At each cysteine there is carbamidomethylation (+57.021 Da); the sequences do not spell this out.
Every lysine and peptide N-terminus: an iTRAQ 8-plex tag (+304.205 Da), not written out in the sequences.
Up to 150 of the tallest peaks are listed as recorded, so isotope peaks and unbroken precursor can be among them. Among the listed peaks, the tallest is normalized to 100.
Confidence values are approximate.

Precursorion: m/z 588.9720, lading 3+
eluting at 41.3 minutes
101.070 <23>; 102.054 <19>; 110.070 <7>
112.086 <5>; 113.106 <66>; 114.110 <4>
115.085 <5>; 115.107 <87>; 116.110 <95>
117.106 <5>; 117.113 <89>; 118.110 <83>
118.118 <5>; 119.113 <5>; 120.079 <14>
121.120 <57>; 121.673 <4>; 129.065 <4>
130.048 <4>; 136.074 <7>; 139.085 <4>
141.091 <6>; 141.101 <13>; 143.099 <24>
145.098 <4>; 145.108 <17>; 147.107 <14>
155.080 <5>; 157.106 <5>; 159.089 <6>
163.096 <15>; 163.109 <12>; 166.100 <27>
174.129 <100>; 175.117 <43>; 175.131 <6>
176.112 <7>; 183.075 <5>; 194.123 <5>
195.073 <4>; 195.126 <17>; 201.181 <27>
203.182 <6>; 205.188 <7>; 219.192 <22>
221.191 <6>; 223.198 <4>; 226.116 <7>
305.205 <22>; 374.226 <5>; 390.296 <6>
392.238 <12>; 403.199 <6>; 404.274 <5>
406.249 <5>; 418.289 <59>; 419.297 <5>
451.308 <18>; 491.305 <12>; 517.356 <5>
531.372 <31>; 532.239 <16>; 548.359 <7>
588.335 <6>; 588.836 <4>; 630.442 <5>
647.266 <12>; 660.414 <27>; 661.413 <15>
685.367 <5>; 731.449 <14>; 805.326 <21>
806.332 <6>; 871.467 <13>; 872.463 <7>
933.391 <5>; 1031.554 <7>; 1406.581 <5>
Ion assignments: 175.12 = y1 +R | 403.20 = y3 +NN | 532.24 = y4 +E | 647.27 = y5 +D | 805.33 = y7 +SA | 933.39 = y8 +Q | 418.29 = b1 +L | 531.37 = b2 +L | 660.41 = b3 +E | 731.45 = b4 +A | 157.11 = y1-H2O | 390.30 = a1 | 101.07 = immonium Q | 102.05 = immonium E | 112.09 = immonium R-NH3 | 113.11 = reporter ion | 114.11 = reporter ion | 115.11 = reporter ion | 116.11 = reporter ion | 117.11 = reporter ion | 117.11 = reporter ion | 118.11 = reporter ion | 118.12 = reporter ion | 119.11 = reporter ion | 121.12 = reporter ion | 419.30 = b1 isotope | 661.41 = b3 isotope | 806.33 = y7 isotope
Candidate sequences:
#1 LLEATQSADENNR	0.99
Modifications: only the fixed ones
Molecular formula: C65[13C]7H121N22[15N]O28
Matched intensity: 60%
Bonds covered: 10 of 12
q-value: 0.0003
Stretches of unproven order: S7-A8

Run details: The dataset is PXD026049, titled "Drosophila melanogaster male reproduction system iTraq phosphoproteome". The sample analysed here came from Drosophila melanogaster. Experimental condition: material: male reproductive system (testis, accessory gland, ejaculatory duct, ejaculatory bulb); extract: TiO2 phosphopeptide enrichment; mixed conditions: Wolbachia wMel-infected and uninfected males, 3 replicates each. Protease: trypsin. The spectra come from Q Exactive HF, and fragmentation was by HCD.